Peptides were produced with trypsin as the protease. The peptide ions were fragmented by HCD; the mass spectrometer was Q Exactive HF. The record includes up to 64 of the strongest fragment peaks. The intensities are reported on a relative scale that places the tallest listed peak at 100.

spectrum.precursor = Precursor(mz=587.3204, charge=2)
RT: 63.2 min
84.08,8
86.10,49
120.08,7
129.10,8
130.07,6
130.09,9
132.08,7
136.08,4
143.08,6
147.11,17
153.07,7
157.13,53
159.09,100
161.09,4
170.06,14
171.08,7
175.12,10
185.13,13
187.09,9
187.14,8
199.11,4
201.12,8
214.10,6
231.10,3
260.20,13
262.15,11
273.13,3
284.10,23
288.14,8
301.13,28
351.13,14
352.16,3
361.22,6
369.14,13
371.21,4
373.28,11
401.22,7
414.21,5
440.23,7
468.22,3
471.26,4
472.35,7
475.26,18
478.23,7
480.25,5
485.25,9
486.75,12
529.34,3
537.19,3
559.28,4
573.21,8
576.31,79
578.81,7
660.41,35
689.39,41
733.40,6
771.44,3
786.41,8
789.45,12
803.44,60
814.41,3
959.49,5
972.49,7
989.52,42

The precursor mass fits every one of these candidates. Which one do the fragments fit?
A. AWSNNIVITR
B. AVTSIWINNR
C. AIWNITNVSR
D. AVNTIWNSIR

C fits best. The b and y ions that match come to 1 for A, 2 for B, 11 for C and 1 for D.

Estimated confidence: near certain, 99%
Labelled peaks:
mz,ion
86.10,L/I immonium
157.13,a2+
159.09,W immonium
175.12,y1+
185.13,b2+
262.15,y2+
273.13,internal WN-CO
301.13,internal WN
361.22,y3+
371.21,b3+
414.21,internal IWN
468.22,b4-NH3+
475.26,y4+
485.25,b4+
486.75,y8-NH3++
559.28,y5-NH3+
576.31,y5+
578.81,precursor-NH3++
689.39,y6+
786.41,y7-NH3+
803.44,y7+
972.49,y8-NH3+
989.52,y8+